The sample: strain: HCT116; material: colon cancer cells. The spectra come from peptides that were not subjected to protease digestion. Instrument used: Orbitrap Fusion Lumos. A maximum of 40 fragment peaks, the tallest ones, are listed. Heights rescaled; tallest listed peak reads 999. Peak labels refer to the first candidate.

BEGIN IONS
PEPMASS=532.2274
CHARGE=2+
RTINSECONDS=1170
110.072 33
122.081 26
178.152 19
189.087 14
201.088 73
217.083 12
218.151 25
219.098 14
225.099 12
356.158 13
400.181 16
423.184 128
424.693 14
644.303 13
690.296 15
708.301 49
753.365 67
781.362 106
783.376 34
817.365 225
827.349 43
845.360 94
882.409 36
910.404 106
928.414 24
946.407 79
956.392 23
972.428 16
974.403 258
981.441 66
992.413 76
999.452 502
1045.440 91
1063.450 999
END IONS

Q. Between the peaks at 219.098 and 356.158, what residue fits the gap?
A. The distance between the peaks is 137.060, which fits the residue mass of histidine (H), 137.059.

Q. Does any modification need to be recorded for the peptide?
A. Yes, the peptide is modified: oxidation on M3.

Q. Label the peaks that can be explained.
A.
imm H 110.072
a2 189.087
y2-H2O 201.088
b2 217.083
y2 219.098
y3 356.158
b7 2+ 423.184
b6-CH4SO 644.303
b6-H2O 690.296
b6 708.301
b7-CH4SO 781.362
y7-CH4SO 783.376
a7 817.365
b7-H2O 827.349
b7 845.360
b8-CH4SO 910.404
a8 946.407
b8-H2O 956.392
b8 974.403
prec 1063.450

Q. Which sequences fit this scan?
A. SEM(+15.99)RTSHEA - 99%

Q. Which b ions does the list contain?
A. b2, b6, b7 and b8.

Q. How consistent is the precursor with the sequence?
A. Calculated m/z: 532.2273; error: +0.2 ppm.